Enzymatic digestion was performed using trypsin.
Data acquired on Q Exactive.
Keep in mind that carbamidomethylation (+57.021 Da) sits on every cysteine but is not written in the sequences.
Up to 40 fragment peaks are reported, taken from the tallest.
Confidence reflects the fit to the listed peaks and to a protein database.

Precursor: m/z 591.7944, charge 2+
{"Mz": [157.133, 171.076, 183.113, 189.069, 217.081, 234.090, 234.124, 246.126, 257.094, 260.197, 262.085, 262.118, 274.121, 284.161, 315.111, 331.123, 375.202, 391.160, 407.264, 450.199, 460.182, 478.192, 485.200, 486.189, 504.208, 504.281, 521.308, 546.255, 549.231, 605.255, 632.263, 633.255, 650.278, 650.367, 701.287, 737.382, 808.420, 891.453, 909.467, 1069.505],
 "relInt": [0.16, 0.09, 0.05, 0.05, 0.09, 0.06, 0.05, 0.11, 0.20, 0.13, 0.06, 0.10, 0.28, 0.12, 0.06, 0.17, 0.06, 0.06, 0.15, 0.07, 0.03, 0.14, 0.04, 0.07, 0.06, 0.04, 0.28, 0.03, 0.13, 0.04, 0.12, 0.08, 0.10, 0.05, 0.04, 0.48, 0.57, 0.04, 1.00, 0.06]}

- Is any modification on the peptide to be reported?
  Negative.

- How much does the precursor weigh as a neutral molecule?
  The expression (m/z − 1.00728) × 2 evaluates to 1181.574 Da.

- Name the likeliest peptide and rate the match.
  LCTASENFIK
Reliability: 99%
Could also be: none

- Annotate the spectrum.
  {"SE internal": 217.081, "CT-CO internal": 234.090, "NF-CO internal": 234.124, "a2": 246.126, "y2": 260.197, "CT internal": 262.085, "NF internal": 262.118, "b2": 274.121, "SEN internal": 331.123, "NFI internal": 375.202, "ENF internal": 391.160, "y3": 407.264, "SENF internal": 478.192, "y4-NH3": 504.281, "y4": 521.308, "y6": 737.382, "y7": 808.420, "y8-H2O": 891.453, "y8": 909.467, "y9": 1069.505}

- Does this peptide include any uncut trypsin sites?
  There are none.